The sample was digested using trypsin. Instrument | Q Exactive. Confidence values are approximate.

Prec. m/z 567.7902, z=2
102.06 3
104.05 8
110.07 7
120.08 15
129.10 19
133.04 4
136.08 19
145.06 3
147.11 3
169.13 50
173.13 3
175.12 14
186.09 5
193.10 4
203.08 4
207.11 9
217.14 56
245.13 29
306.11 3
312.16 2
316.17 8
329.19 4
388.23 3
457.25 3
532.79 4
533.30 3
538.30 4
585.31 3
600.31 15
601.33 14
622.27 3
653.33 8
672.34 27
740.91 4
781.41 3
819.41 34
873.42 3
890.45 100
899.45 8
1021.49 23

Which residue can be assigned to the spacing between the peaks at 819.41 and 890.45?
Observed 71.04, residue mass 71.04, matched to alanine (A).

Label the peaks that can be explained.
175.12 y1 +R
329.19 y3 +GP
457.25 y4 +Q
585.31 y5 +Q
672.34 y6 +S
819.41 y7 +F
890.45 y8 +A
1021.49 y9 +M
245.13 b2 +IM
316.17 b3 +A
312.16 y3-NH3
873.42 y8-NH3
217.14 a2
186.09 QG internal
203.08 MA internal
104.05 M immonium
120.08 F immonium

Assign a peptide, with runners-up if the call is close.
#1 IMAFSQQGPR, 99%

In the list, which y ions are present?
y1, y3, y4, y5, y6, y7, y8 and y9.

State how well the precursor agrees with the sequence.
The mass error is +0.6 ppm, as the calculated m/z is 567.7899.

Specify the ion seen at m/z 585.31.
The ion observed at m/z 585.31 is y5. It represents the last 5 residues (QQGPR), charge 1+.

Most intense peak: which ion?
m/z 890.45: y8, the last 8 residues (AFSQQGPR), charge 1+.